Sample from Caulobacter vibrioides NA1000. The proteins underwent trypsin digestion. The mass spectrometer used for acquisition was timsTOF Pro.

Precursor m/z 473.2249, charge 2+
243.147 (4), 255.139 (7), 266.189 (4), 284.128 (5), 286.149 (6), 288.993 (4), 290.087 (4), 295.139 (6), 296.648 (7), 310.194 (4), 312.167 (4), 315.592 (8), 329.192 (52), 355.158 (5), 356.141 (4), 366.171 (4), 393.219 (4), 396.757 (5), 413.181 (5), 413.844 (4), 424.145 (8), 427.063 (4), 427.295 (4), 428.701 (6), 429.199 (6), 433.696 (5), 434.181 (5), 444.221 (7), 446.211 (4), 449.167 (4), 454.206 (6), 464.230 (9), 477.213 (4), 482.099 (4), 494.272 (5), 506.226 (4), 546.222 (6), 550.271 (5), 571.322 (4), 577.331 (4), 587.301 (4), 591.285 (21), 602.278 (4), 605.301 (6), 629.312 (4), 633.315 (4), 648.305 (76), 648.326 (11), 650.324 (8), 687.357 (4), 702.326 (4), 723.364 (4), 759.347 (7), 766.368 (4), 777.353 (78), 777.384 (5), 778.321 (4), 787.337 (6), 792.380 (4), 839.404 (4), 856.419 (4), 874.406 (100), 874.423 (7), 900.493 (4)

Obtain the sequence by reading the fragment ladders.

Precursor record: m/z 473.2249 | charge 2+ | neutral mass 944.435 Da.

y series, read from the C-terminus, starting from water plus a proton (19.018):
y(n) 329.192: +310.174 = a gap of unknown composition
y(n) 444.221: +115.029 = D
y(n) 591.285: +147.064 = F
y(n) 648.305: +57.020 = G
y(n) 777.353: +129.048 = E
y(n) 874.406: +97.053 = P
Mass difference, last y ion to MH+: 71.04 = A

Putting the steps together: APEGFD<gap 310.174>. This is not a full sequence.

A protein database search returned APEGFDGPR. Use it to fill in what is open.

GPR accounts for the 310.174 gap (calc. 310.175).
Total: 944.435 Da calculated, 944.435 Da from the precursor.

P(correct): 99%
Assignments:
312.167 y3-NH3
329.192 y3
355.158 b4
428.701 y8-H2O++
429.199 y8-NH3++
444.221 y4
449.167 internal EGFD
591.285 y5
648.305 y6
759.347 y7-H2O
777.353 y7
874.406 y8